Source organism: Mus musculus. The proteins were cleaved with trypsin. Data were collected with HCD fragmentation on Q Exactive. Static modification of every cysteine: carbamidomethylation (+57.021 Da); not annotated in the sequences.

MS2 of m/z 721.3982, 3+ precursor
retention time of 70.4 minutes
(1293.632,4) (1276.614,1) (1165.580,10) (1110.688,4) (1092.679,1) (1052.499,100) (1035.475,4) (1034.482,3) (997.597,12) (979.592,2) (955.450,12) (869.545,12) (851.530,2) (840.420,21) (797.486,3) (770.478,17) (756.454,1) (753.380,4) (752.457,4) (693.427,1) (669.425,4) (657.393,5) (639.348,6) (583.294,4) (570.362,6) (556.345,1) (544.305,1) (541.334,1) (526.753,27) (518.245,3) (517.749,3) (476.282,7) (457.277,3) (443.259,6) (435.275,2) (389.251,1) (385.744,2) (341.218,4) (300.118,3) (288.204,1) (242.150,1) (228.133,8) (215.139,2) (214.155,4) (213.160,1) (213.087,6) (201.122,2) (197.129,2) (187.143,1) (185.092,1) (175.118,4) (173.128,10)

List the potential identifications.
SLK[GG]TLLVQLPDSNYSTLR
How sure: 99%

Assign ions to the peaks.
- 175.12: y1
- 288.20: y2
- 389.25: y3
- 476.28: y4
- 639.35: y5
- 753.38: y6
- 840.42: y7
- 955.45: y8
- 1052.50: y9
- 526.75: y9 2+
- 1165.58: y10
- 583.29: y10 2+
- 1293.63: y11
- 201.12: b2
- 443.26: b3
- 544.31: b4
- 657.39: b5
- 770.48: b6
- 385.74: b6 2+
- 869.55: b7
- 435.28: b7 2+
- 997.60: b8
- 1110.69: b9
- 1034.48: y9-H2O
- 1035.48: y9-NH3
- 517.75: y9-H2O 2+
- 518.25: y9-NH3 2+
- 1276.61: y11-NH3
- 752.46: b6-H2O
- 851.53: b7-H2O
- 979.59: b8-H2O
- 1092.68: b9-H2O
- 173.13: a2
- 185.09: int. PD-CO
- 187.14: int. TL-CO
- 197.13: int. TL-H2O
- 213.09: int. PD
- 213.16: int. LV
- 214.16: int. QL-CO
- 215.14: int. TL
- 228.13: int. VQ
- 242.15: int. QL
- 300.12: int. PDS
- 341.22: int. LVQ
- 457.28: int. LK[GG]T
- 570.36: int. LK[GG]TL

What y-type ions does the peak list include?
y1, y2, y3, y4, y5, y6, y7, y8, y9, y10 and y11.

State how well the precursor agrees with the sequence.
Expected m/z 721.3987; deviation -0.7 ppm.

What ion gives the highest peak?
The m/z 1052.499 peak is y9, meaning the last 9 residues (PDSNYSTLR), charge 1+.